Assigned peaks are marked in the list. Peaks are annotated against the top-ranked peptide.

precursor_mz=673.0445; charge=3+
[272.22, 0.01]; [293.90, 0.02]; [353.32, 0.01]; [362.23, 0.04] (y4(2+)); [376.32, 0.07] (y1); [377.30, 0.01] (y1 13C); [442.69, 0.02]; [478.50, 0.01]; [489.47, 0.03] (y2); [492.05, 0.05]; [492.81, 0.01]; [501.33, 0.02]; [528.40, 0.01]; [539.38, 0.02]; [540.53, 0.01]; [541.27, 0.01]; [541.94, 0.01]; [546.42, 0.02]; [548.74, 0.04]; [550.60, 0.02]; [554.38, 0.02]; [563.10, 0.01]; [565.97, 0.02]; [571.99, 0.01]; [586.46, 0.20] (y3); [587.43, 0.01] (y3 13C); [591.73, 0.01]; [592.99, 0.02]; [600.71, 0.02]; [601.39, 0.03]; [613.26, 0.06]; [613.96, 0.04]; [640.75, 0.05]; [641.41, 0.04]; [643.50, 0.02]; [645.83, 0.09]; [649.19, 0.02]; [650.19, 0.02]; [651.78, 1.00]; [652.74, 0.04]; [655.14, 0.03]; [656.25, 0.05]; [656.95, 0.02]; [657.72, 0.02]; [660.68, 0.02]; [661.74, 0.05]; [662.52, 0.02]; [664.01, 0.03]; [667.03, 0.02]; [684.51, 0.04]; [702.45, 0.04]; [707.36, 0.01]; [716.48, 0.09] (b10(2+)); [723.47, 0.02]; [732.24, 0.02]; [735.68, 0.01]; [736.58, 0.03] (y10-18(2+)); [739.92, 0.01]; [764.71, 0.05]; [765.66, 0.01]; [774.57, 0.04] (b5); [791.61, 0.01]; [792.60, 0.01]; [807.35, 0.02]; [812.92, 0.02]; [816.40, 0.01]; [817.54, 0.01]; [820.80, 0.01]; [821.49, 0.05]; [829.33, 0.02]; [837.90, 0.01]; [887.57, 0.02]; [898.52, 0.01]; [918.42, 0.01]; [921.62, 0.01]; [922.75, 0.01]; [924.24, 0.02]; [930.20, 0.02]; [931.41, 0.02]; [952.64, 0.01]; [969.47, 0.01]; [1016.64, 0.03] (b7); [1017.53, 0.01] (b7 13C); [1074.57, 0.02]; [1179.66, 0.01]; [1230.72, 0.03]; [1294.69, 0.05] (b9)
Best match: (tmt)-LGQM(ox)VLEYDHPLK(tmt)
Match probability: 99%
Elemental formula: C86[13C]8H151N19[15N]2O25S; Mass error: -0.2 ppm; Bond coverage: 6 of 12; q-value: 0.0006; Protein match: Nck-associated protein 1-like (NCKAP1L, P55160); Residues: 176-188; Taxon: Homo sapiens; Observed mass: 2016.112 Da; Order taken from the database: L1-V5, L6-E7, Y8-D9

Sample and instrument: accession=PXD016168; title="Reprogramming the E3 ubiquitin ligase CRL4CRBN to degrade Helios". organism=Homo sapiens. Sample conditions: run type: fraction series; strain: Jurkat; material: cells; health: T-cell acute lymphoblastic leukemia cell line; time: 4 hours; tmt channels: vehicle (DMSO) x3, ALV1 1 µM, ALV2 1 µM; fraction: 15. The digestion used trypsin. MS instrument: Orbitrap Fusion Lumos | fragmentation: CID. Expect fragment mass errors of up to 0.5 m/z.